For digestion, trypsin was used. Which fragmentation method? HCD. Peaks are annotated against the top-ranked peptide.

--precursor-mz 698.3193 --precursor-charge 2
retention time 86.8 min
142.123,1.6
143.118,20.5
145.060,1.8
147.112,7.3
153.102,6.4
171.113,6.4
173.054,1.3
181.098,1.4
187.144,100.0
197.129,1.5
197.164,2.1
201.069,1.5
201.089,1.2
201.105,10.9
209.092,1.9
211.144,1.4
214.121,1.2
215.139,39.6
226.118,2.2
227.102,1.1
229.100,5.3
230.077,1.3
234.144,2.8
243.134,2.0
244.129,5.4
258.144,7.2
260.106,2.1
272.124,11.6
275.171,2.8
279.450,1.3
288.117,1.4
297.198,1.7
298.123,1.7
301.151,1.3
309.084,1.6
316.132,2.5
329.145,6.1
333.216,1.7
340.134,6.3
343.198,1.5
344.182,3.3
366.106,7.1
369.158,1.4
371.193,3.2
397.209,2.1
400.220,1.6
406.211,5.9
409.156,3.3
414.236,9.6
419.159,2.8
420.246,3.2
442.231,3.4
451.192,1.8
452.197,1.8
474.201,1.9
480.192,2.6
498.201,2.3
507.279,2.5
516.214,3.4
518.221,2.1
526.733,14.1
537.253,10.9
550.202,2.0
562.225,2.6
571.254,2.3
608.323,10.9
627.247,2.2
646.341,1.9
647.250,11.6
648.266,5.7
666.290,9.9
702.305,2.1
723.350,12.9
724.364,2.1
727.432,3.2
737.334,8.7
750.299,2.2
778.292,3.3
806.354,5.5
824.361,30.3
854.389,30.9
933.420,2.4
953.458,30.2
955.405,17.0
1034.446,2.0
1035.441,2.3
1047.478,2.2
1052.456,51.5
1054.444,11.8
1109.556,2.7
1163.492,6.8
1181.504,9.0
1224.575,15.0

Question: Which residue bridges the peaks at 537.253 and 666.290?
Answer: That is a gap of 129.037, so it matches glutamate (E) (residue mass 129.043).

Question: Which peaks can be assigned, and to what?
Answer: [(147.11, "y1+"), (275.17, "y2+"), (406.21, "y3+"), (537.25, "y4+"), (666.29, "y5+"), (737.33, "y6+"), (824.36, "y7+"), (955.41, "y8+"), (1052.46, "y9+"), (526.73, "y9++"), (1181.50, "y10+"), (215.14, "b2+"), (344.18, "b3+"), (258.14, "y2-NH3+"), (806.35, "y7-H2O+"), (1034.45, "y9-H2O+"), (1035.44, "y9-NH3+"), (518.22, "y9-NH3++"), (1163.49, "y10-H2O+"), (197.13, "b2-H2O+"), (187.14, "a2+"), (201.11, "internal PM-CO"), (209.09, "internal EP-H2O"), (227.10, "internal EP"), (229.10, "internal PM"), (243.13, "internal LE"), (260.11, "internal MQ"), (288.12, "internal SAE"), (298.12, "internal PMS-H2O"), (316.13, "internal PMS"), (419.16, "internal MSAE"), (516.21, "internal PMSAE"), (647.25, "internal PMSAEM")]

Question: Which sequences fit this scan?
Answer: TLEPMSAEMMQK (confident, 99%)
Apparently also in the isolation window: GLDGVVMDTSSVSK, charge 2, m/z 697.84; its peaks: b2+ 171.11, y2+ 234.14, y4+ 420.25, b5+ 442.23, y5+ 507.28, y6+ 608.32, y7+ 723.35, y8+ 854.39, y9+ 953.46, y11+ 1109.56, y12+ 1224.58